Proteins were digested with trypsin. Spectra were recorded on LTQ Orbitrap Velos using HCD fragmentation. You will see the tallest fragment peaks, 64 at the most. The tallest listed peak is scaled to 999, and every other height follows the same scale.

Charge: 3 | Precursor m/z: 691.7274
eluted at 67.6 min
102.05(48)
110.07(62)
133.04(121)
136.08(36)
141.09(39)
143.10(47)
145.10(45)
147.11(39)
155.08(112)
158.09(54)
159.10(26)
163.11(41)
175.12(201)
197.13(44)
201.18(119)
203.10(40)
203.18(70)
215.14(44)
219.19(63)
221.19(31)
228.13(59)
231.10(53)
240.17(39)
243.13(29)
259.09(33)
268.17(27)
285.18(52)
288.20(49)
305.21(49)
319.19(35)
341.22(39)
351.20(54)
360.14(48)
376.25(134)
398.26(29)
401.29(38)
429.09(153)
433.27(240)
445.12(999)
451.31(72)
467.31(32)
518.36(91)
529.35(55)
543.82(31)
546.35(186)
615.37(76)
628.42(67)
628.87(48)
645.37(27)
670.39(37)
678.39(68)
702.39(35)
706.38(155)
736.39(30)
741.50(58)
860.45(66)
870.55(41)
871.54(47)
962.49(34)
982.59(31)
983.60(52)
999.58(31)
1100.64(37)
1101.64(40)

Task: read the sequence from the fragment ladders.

The neutral mass calculated from the precursor m/z 691.7274 and charge 3+ is 2072.160 Da.

y fragments, read from the C-terminus, starting with one water and one proton (19.018):
y1 175.12: +156.10 = R
y2 288.20: +113.08 = L/I
y3 401.29: +113.09 = L/I
y4 529.35: +128.06 = Q
y5 628.42: +99.07 = V
y6 741.50: +113.08 = L/I
y7 870.55: +129.05 = E
y8 999.58: +129.03 = E
y9 1100.64: +101.06 = T
MH+ - last y ion: 972.53 = a stretch of undetermined residues

Take a proton (1.007) as the start and read the b series from the N-terminus:
b1 376.25: +375.24 = A with the terminal +304.21
b2 433.27: +57.02 = G
b3 546.35: +113.08 = L/I
b4 706.38: +160.03 = C(+57.02)
b6 860.45: +154.07 = a gap consistent with G + P

From b 860.45, y 1100.64 and the neutral mass: 113.08 = L/I

That gives [+304.2054]-AGLC[+57.0215][154.07]LTEELVQLLR; these steps do not settle the rest. Each L may be isoleucine.

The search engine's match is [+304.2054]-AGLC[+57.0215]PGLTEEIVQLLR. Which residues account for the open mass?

154.07 = PG (calculated 154.074)
Total: 2072.161 Da calculated, 2072.160 Da from the precursor.

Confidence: secure
Peak annotations: 102.05 [imm(E)]; 133.04 [imm(C(cam))]; 158.09 [y1-NH3]; 175.12 [y1]; 268.17 [internal-PGL]; 288.20 [y2]; 305.21 [whole tag]; 341.22 [internal-IVQ]; 360.14 [internal-TEE]; 376.25 [b1]; 401.29 [y3]; 433.27 [b2]; 518.36 [a3]; 529.35 [y4]; 546.35 [b3]; 628.42 [y5]; 678.39 [a4]; 706.38 [b4]; 741.50 [y6]; 860.45 [b6]; 870.55 [y7]; 999.58 [y8]; 1100.64 [y9]; 1101.64 [y9 iso1]